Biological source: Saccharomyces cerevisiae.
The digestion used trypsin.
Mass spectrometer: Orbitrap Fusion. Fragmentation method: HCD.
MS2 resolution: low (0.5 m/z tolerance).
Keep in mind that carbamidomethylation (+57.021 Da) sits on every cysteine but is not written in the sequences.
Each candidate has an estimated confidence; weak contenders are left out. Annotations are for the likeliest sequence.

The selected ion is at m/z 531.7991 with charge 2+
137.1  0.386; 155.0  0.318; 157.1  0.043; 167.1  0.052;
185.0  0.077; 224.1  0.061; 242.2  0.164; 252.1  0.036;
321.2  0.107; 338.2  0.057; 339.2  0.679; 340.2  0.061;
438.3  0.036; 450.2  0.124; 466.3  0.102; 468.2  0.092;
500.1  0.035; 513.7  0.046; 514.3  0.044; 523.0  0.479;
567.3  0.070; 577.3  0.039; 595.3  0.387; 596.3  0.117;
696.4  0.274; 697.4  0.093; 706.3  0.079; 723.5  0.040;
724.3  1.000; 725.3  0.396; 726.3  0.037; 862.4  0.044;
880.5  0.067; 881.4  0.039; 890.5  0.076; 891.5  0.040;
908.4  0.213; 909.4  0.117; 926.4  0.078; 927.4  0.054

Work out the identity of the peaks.
137.1: y1-H2O
155.0: y1
224.1: y2-H2O
242.2: y2
252.1: a2
321.2: y3-H2O
339.2: y3 or a3
438.3: a4
450.2: y4-H2O
466.3: b4
468.2: y4
523.0: p-H2O²⁺
567.3: a5
577.3: b5-H2O
595.3: b5
596.3: b5 iso1
696.4: y6
697.4: y6 iso1
706.3: b6-H2O
724.3: b6
725.3: b6 iso1
880.5: a8
890.5: b8-H2O
908.4: b8
909.4: b8 iso1

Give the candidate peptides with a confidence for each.
R[Label:13C(6)15N(4)]ISVEEPSK[Label:13C(6)15N(2)], 99%

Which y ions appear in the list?
y1, y2, y4 and y6.

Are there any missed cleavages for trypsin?
Count: 0.

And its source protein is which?
rRNA 2'-O-methyltransferase fibrillarin (NOP1, P15646), residues 122 to 130.

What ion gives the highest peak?
It is b6 at m/z 724.3: the first 6 residues (RISVEE), charge 1+.